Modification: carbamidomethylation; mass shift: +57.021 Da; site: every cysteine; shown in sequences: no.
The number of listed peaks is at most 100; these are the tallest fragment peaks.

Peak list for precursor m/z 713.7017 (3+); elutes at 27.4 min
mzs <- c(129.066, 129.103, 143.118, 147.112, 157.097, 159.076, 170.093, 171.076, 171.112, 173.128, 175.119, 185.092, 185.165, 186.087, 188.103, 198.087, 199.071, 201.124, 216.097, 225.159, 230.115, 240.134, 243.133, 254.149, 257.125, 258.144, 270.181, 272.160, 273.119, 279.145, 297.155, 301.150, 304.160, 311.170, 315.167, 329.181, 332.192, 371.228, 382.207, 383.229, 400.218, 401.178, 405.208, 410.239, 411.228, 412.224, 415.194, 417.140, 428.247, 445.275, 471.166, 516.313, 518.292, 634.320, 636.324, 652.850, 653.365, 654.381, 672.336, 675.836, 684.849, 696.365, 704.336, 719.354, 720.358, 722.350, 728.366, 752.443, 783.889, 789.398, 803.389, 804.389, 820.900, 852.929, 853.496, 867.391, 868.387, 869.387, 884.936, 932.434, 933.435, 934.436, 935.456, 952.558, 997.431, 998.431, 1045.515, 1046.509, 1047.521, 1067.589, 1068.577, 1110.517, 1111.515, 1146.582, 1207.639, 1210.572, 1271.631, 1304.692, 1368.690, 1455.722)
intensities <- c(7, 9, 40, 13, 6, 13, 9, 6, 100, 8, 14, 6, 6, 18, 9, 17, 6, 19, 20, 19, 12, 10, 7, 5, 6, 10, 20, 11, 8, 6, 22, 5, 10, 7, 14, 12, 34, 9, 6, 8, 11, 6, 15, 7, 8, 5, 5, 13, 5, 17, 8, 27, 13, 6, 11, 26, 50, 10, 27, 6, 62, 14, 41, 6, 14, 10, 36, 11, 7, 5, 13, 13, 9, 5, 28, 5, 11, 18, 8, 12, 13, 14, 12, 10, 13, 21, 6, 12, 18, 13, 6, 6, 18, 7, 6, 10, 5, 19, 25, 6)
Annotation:
147.112	y1 +K
332.192	y3 +GQ
445.275	y4 +I
516.313	y5 +A
653.365	y6 +H
752.443	y7 +V
853.496	y8 +T
952.558	y9 +V
1067.589	y10 +D
1271.631	y12 +GM[Oxidation]
636.324	y12^2
1368.690	y13 +P
684.849	y13^2
1455.722	y14 +S
728.366	y14^2
820.900	y16^2 +GQ
884.936	y18^2 +GA
935.456	y19^2 +T
171.112	b2 +VA
270.181	b3 +V
371.228	b4 +T
428.247	b5 +G
129.103	y1-H2O
258.144	y2-NH3
315.167	y3-NH3
1207.639	y12-CH4SO
1304.692	y13-CH4SO
652.850	y13-CH4SO^2
696.365	y14-CH4SO^2
719.354	y14-H2O^2
783.889	y15-NH3^2
852.929	y18-CH4SO^2
410.239	b5-H2O
803.389	b17-H2O^2
143.118	a2
129.066	GA internal
157.097	SP-CO internal
159.076	TG internal
173.128	VT-CO internal
185.092	SP internal
186.087	GQ internal
188.103	QS-CO internal
198.087	QS-H2O internal
201.124	VT internal
216.097	QS internal
230.115	TGA internal
254.149	AVT-H2O internal
257.125	AGQ internal
272.160	AVT internal
273.119	GQS internal
329.181	AVTG internal
417.140	PGM[Oxidation]D internal
Best hit: VAVTGAGQSPGM[Oxidation]DVTVHAIGQK
Confidence in the match: 0.99
Modified residues: oxidation on M12
Elemental formula: C90H151N27O31S
Error: +2.0 ppm
Bonds covered: 17 of 21
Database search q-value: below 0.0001
Order taken from the database: V1-A2, G7-Q8, G11-M12, G20-Q21

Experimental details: Proteolysis was carried out with trypsin. Mass spectrometer Q Exactive, fragmentation HCD.